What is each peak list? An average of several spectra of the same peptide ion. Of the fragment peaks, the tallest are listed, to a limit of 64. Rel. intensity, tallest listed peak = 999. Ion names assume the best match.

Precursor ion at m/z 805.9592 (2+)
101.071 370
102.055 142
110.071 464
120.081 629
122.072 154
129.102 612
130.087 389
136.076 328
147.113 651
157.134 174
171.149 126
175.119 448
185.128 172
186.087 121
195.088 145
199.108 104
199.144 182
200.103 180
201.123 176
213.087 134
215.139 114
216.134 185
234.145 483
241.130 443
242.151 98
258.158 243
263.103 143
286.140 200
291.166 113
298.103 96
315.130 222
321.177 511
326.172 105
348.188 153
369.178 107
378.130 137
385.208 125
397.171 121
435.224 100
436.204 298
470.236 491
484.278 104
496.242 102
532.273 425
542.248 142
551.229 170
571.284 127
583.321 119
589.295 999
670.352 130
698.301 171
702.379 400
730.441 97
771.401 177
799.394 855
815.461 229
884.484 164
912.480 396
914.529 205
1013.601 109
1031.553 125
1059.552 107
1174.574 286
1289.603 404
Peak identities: 147.11 y1 | 291.17 y3 | 348.19 y4 | 435.22 y5 | 532.27 y6 | 589.30 y7 | 702.38 y8 | 815.46 y9 | 914.53 y10 | 1013.60 y11 | 185.13 b2 | 129.10 y1-H2O | 130.09 y1-NH3 | 571.28 y7-H2O | 157.13 a2 | 286.14 int GEV | 315.13 int QGE | 385.21 int GEVV | 101.07 imm. Q | 102.06 imm. E
ID: IAQGEVVVIIGPSGSGK (confidence 99%)
Modified residues: none | Calculated mass: 1609.9039 Da | Matched intensity: 36% | Backbone bonds with an ion: 11 of 16 | From protein: Glutamine transport ATP-binding protein GlnQ (glnQ, P10346) | Residues the ladder does not order: I1-A2, Q3-V6, S15-G16

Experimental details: The biological source of the sample is Escherichia coli. Which fragmentation method? HCD.